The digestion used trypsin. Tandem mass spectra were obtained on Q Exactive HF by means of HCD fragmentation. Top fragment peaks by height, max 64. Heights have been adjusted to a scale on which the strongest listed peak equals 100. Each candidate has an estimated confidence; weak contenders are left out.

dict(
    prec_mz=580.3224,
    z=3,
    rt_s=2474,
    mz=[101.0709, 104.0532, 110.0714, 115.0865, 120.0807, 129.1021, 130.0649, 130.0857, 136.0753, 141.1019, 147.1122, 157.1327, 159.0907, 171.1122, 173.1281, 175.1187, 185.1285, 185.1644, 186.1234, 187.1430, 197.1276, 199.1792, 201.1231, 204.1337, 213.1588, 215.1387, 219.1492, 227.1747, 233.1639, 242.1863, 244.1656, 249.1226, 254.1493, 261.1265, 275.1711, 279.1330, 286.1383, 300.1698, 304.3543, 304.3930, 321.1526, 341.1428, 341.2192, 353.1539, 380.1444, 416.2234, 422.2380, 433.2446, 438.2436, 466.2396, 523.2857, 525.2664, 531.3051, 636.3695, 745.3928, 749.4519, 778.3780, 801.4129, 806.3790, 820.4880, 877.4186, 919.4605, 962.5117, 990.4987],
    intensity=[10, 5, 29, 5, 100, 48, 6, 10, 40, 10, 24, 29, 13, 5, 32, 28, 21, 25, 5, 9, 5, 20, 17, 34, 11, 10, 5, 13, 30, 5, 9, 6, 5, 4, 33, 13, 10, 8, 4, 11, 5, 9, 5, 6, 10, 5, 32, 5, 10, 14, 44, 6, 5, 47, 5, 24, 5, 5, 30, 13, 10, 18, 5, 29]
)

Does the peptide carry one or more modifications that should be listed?
No, nothing to report.

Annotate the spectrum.
147.1122 -> y1 +K, 204.1337 -> y2 +G, 275.1711 -> y3 +A, 422.2380 -> y4 +F, 523.2857 -> y5 +T, 636.3695 -> y6 +L, 749.4519 -> y7 +I, 820.4880 -> y8 +A, 201.1231 -> b2 +LS, 466.2396 -> b4 +QH, 806.3790 -> b8, 919.4605 -> b9 +L, 990.4987 -> b10 +A, 129.1021 -> y1-H2O, 130.0857 -> y1-NH3, 186.1234 -> y2-H2O, 173.1281 -> a2, 438.2436 -> a4, 778.3780 -> a8, 157.1327 -> LA-CO internal, 185.1285 -> LA internal, 187.1430 -> LT-CO internal, 197.1276 -> LT-H2O internal, 199.1792 -> IL-CO internal, 215.1387 -> LT internal, 227.1747 -> IL internal, 249.1226 -> TF internal, 341.1428 -> PGGE internal, 353.1539 -> SQH internal, 433.2446 -> LTFA internal, 525.2664 -> PGGELA internal, 101.0709 -> immonium Q, 110.0714 -> immonium H, 120.0807 -> immonium F

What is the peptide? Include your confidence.
LSQHPGGELAILTFAGK (99%)

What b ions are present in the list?
b2, b4, b8, b9 and b10.

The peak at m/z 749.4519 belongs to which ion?
m/z 749.4519 is assigned as y7, that is, the last 7 residues (ILTFAGK), charge 1+.